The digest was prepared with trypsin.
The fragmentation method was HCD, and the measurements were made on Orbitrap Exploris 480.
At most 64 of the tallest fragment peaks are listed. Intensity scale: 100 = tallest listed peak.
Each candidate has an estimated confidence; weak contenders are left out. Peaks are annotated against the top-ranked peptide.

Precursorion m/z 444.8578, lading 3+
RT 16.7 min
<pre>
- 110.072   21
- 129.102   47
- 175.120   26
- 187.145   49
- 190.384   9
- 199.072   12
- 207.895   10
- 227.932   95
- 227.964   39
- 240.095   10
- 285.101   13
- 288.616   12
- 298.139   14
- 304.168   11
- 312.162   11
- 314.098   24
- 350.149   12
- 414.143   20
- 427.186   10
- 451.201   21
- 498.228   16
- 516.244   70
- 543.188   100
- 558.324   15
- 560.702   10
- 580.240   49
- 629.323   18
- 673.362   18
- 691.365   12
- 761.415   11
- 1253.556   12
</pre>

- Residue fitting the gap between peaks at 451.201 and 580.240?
  The spacing comes out at 129.039. That corresponds to glutamate (E), residue mass 129.043.

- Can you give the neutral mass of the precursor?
  (m/z − 1.00728) × 3 = 1331.552 Da.

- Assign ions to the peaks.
  175.120  y1+ +R
451.201  y3+ +M(ox)E
580.240  y4+ +E
285.101  b2+ +HM(ox)
414.143  b3+ +E
543.188  b4+ +E
516.244  y4-CH4SO+
629.323  y5-CH4SO+
350.149  b3-CH4SO+
110.072  Imm-H

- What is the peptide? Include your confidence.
    HM(ox)EEPLEM(ox)ER	99%

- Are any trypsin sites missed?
  No.

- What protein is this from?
  Cytoglobin (Cygb, A0A0A7HUC6, Heterocephalus glaber), residues 65 to 74; it is shared, with other genes numbering 1.

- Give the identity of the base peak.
  m/z 543.188 is identified as b4+, representing the first 4 residues (HMEE), charge 1+.